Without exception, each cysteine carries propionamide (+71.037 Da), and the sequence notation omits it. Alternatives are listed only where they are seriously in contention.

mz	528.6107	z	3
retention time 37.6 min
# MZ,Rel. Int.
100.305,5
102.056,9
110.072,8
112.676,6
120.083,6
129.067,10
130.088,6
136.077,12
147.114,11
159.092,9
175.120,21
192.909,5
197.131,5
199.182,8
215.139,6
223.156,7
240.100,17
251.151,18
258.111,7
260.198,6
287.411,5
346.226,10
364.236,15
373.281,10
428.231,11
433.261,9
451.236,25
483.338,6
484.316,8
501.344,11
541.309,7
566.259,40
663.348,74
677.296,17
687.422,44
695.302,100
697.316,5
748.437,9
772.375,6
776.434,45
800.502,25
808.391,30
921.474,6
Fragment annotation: y1 175.120 | y3 451.236 | y4 566.259 | y5 695.302 | y6 808.391 | y7 921.474 | b2 251.151 | b3 364.236 | b6 663.348 | b7 776.434 | y5-H2O 677.296 | b3-H2O 346.226 | b4-H2O 433.261 | a2 223.156 | a7 748.437 | E immonium 102.056 | H immonium 110.072 | F immonium 120.083
Assignment: HLISPDLLEN(deam)FER
Estimated confidence: 0.99
Theoretical neutral mass: 1582.7991 Da
Bonds covered: 8 of 12
Protein: Protein-arginine kinase (mcsB, A0A6N7IQW2)
Residues: 93-105
Measured neutral mass: 1582.810 Da
Order not fixed by the main ion series: H1-L2, S4-D6, F11-E12

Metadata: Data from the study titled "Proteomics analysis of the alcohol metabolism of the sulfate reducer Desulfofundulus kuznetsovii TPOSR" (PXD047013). This sample is of Desulfofundulus sp. TPOSR origin. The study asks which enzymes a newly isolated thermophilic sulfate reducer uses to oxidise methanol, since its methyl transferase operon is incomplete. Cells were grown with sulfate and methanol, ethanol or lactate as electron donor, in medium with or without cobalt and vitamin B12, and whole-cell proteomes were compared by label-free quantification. Sample details: strain: TPOSR (DSM 110707); genome: GCF_011393055.1; material: cells; treatment: lactate (20 mM) as electron donor; time: mid-exponential phase. The proteins underwent trypsin digestion. Fragmentation by HCD; spectra measured on Orbitrap Exploris 480.